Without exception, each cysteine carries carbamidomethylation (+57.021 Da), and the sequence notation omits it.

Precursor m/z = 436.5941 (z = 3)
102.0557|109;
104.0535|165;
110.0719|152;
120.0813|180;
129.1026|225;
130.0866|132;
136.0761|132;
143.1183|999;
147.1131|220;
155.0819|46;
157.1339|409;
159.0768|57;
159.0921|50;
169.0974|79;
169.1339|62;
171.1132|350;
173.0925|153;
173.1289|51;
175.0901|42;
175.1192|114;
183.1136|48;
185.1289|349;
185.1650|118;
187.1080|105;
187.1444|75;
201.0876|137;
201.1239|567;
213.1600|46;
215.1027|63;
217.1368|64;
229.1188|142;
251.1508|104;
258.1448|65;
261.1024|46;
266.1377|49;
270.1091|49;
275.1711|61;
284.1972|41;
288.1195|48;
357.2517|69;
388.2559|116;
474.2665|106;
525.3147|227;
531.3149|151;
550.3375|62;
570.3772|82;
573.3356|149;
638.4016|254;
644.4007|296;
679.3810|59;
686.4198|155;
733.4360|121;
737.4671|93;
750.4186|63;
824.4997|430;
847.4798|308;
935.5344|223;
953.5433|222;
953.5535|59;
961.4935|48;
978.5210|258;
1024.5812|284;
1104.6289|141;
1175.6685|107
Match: AVLAESVLHLQK (secure)
Modifications: none
Calculated monoisotopic mass: 1306.7609 Da
Precursor mass error: -0.3 ppm
Matched intensity: 43%
Protein match: ODAD1 central coiled coil region domain-containing protein (Tb07.10C21.340, Q582I1)
Organism: Trypanosoma brucei
Precursor neutral mass: 1306.760 Da
Order not fixed by the main ion series: A1-V2
Ion assignments: y1 147.1131; y2 275.1711; y3 388.2559; y4 525.3147; y5 638.4016; y6 737.4671; y7 824.4997; y8 953.5433; y9 1024.5812; b2 171.1132; b3 284.1972; y1-H2O 129.1026; y1-NH3 130.0866; y2-NH3 258.1448; y8-H2O 935.5344; a2 143.1183; internal AES-H2O 270.1091; internal AES 288.1195; imm. E 102.0557; imm. H 110.0719

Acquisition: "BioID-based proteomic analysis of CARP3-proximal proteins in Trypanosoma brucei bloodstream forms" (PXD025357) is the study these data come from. The sample was prepared from Trypanosoma brucei. Sample conditions: material: cells; time: bloodstream form. Protease: trypsin. Recorded on Q Exactive. Processing: isotope clusters collapsed and converted to charge 1; other peaks left as measured.